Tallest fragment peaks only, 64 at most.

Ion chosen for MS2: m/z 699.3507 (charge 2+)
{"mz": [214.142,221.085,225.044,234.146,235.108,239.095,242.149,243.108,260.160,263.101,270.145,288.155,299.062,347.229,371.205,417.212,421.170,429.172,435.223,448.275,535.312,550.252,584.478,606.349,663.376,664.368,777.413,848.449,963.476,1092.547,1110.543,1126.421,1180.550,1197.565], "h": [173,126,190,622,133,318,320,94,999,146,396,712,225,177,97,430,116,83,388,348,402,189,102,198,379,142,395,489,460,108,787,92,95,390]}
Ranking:
1. K[Lactyl]SFDANGASTLSK (confidence 0.75)
Peak annotations:
260.160: a2
1110.543: y11
288.155: b2
234.146: y2
848.449: y9
963.476: y10
417.212: b3-18
535.312: y5
270.145: b2-18
777.413: y8
1197.565: y12
435.223: b3
663.376: y7
448.275: y4
606.349: y6
550.252: b4
347.229: y3
263.101: int(FD)
235.108: int(SF)
421.170: int(SFDA)
1092.547: y11-18
1180.550: y12-17
243.108: int(ANG)

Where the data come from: The sample is from Homo sapiens. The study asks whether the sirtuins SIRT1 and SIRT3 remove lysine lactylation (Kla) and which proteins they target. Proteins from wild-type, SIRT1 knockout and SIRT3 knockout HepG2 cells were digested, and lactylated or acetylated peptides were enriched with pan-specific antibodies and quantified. The sample: strain: HepG2; material: cells; health: hepatoblastoma; genotype: SIRT1 knockout; extract: lysine lactylation peptide enrichment (pan anti-Kla). The peptides come from proteins digested with trypsin. The measurements used Q Exactive HF as the mass spectrometer and HCD for fragmentation.